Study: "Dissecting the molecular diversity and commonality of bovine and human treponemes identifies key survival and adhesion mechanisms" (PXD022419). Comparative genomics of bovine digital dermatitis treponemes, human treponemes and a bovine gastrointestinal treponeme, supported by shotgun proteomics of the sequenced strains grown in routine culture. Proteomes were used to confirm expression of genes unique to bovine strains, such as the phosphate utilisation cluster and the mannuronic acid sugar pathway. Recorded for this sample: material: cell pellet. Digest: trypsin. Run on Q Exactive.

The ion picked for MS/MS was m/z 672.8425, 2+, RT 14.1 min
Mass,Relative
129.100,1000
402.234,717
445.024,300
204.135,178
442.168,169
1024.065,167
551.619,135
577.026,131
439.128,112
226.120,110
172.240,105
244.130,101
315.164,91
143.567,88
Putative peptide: ADKTADAQAAPTGK
P(correct): 0.60
Matched peaks:
m/z 204.135: y2
m/z 315.164: b3
m/z 402.234: y4